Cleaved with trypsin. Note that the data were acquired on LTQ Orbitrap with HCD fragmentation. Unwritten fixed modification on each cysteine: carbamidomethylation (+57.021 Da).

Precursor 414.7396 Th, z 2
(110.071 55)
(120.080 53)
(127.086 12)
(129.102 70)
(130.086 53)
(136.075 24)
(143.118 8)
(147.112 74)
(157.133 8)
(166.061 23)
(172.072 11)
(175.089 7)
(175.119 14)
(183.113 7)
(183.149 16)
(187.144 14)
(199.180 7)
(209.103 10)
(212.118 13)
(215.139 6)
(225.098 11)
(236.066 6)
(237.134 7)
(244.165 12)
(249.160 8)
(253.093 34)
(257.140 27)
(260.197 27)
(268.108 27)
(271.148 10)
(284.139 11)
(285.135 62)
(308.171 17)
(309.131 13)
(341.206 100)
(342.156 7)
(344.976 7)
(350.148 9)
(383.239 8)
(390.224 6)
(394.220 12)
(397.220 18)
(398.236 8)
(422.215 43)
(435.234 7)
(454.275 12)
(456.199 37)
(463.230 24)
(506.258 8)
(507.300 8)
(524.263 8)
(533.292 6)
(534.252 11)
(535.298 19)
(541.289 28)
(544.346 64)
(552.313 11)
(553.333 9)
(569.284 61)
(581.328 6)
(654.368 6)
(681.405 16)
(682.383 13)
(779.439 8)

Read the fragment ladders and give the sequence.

Neutral precursor mass: 827.465 Da, from m/z 414.7396 at charge 2+.

y series | from C-terminus | start H2O + H+ (19.018):
y1 147.112: +128.094 = K
y2 260.197: +113.085 = L/I
y(n) 544.346: +284.149 = perhaps Q + R (order unknown)
y(n) 681.405: +137.059 = H
Gap from the last y ion to MH+: 147.07 = F

b ions read from the N-terminal end; the starting point is a proton (1.007):
b2 285.135: +284.128 = perhaps F + H (order unknown)
b3 342.156: +57.021 = G
b4 456.199: +114.043 = N
b5 569.284: +113.085 = L/I
Gap from the last b ion to MH+ - H2O: 241.18 = perhaps K + L/I (order unknown)

For the matched peptide, FHGNIIK, the calculated mass is 827.465 Da. Note that the steps do not separate L from I.

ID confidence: confident
Labelled peaks:
y1	147.112
y2	260.197
y4²⁺	244.165
y5	544.346
y6	681.405
y6²⁺	341.206
b2	285.135
b3	342.156
b4	456.199
b5	569.284
y1-H2O	129.102
y1-NH3	130.086
a2	257.140
a5	541.289
internal-GN	172.072
internal-HGN	309.131
internal-HGNI	422.215
immonium H	110.071
immonium F	120.080